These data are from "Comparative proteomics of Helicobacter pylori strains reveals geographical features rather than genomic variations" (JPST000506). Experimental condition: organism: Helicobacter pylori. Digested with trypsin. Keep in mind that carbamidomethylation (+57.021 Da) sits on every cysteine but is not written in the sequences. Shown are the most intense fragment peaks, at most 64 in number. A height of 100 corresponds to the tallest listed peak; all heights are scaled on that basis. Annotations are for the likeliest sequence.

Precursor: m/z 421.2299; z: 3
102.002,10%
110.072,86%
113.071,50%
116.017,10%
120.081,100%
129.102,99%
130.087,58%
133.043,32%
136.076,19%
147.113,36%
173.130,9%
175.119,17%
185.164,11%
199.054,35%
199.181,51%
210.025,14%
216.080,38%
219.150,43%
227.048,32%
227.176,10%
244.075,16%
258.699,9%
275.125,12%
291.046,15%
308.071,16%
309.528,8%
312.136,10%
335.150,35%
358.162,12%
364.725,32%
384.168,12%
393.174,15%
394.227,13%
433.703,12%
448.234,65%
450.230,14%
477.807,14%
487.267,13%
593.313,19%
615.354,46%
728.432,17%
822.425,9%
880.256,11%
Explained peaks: 147.113 = y1 +K; 615.354 = y5; 728.432 = y6 +L; 364.725 = y6²⁺; 477.807 = y8²⁺ +IL; 308.071 = b2 +CM[Oxidation]; 129.102 = y1-H2O; 130.087 = y1-NH3; 244.075 = b2-CH4SO; 450.230 = b7-H2O²⁺; 133.043 = a1
Putative IDs:
1. CM[Oxidation]ILLNRPTK (prob. 90%)
Theoretical neutral mass: 1260.6682 Da
Explained intensity: 32%
Cleavages seen: 4 of 9
Neutral mass: 1260.668 Da
Residues whose order the peaks leave open: C1-M2, N6-T9